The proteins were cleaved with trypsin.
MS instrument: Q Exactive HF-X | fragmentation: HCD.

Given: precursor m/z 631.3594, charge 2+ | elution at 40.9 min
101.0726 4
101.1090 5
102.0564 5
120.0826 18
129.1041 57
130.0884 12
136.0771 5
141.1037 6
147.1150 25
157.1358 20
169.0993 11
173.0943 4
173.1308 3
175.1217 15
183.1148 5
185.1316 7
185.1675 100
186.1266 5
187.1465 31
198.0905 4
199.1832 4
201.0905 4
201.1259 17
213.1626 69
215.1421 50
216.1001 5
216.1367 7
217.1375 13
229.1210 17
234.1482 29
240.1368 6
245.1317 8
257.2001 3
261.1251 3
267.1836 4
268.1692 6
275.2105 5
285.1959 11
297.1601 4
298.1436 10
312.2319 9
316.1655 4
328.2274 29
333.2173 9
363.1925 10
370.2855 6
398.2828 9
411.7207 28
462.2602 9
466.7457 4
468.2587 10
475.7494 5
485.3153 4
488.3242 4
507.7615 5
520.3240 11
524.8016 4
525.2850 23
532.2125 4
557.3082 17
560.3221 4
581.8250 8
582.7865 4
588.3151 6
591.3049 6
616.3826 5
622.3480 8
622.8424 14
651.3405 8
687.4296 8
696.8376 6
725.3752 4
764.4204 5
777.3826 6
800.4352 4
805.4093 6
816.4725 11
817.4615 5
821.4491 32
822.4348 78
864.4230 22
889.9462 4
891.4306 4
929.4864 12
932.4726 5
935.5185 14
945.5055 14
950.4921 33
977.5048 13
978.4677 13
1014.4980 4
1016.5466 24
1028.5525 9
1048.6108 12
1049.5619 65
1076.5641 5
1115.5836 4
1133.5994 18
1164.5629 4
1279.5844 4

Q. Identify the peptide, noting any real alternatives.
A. VIVEGINMMKK (prob. 0.90)

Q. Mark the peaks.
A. 185.1675 -> a(2) | 213.1626 -> b(2) | 1049.5619 -> y(9) | 129.1041 -> y(1)-18 | 950.4921 -> y(8) | 821.4491 -> y(7) | 147.1150 -> y(1) | 525.2850 -> y(9)(2+) | 622.8424 -> precursor-17(2+) | 130.0884 -> y(1)-17 | 312.2319 -> b(3) | 581.8250 -> y(10)(2+) | 651.3405 -> y(5) | 102.0564 -> immonium E | 101.1090 -> immonium K | 932.4726 -> y(8)-18 | 275.2105 -> y(2) | 764.4204 -> y(6) | 475.7494 -> y(8)(2+) | 466.7457 -> y(8)-18(2+) | 257.2001 -> y(2)-18

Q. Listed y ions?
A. y1, y2, y5, y6, y7, y8, y9 and y10.